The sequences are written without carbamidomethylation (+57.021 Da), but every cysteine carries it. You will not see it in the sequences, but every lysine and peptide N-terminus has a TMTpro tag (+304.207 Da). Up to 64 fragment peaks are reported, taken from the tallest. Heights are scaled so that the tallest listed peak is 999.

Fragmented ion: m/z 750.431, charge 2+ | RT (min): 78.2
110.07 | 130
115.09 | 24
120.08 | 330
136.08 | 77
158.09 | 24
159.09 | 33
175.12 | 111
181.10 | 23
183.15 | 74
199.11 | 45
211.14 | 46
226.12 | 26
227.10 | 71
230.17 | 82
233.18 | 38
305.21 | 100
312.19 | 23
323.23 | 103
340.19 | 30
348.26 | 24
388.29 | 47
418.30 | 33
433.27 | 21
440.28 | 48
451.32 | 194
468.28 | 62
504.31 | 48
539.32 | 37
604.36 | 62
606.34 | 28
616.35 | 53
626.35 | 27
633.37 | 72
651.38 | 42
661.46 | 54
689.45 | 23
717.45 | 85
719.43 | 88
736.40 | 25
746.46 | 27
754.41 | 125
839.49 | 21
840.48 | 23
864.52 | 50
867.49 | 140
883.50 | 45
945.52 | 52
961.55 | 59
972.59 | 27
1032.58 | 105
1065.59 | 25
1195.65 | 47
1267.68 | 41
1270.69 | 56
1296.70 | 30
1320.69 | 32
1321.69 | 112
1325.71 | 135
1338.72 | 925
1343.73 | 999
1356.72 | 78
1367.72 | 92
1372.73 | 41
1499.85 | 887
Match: YASQLPTLFR
Probability: 99%
PTMs: only the fixed ones
Formula: C64[13C]7H111N15[15N]2O18
Monoisotopic mass: 1498.8469 Da
Intensity explained: 36%
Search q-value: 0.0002
Organism: Rattus norvegicus
Order taken from the database: P6-T7, L8-F9
Assigned peaks:
120.08	imm F
136.08	imm Y
158.09	y1-NH3
175.12	y1
305.21	cleaved tag
312.19	internal LPT
440.28	a1
468.28	b1
539.32	b2
616.35	y5-NH3
626.35	b3
633.37	y5
736.40	b4-H2O
746.46	y6
754.41	b4
839.49	a5
867.49	b5
961.55	y8
1032.58	y9
1065.59	b7
1499.85	parent

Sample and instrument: Organism(s): Rattus norvegicus. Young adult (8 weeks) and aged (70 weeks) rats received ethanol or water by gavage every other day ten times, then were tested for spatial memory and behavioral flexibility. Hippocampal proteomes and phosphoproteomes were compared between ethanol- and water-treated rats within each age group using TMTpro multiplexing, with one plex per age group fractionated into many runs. Recorded for this sample: material: hippocampus; time: young adult (8 weeks old at start); tmt mix: ethanol gavage and water gavage rats; fraction: 16. Digested with trypsin. Instrument used: Q Exactive HF.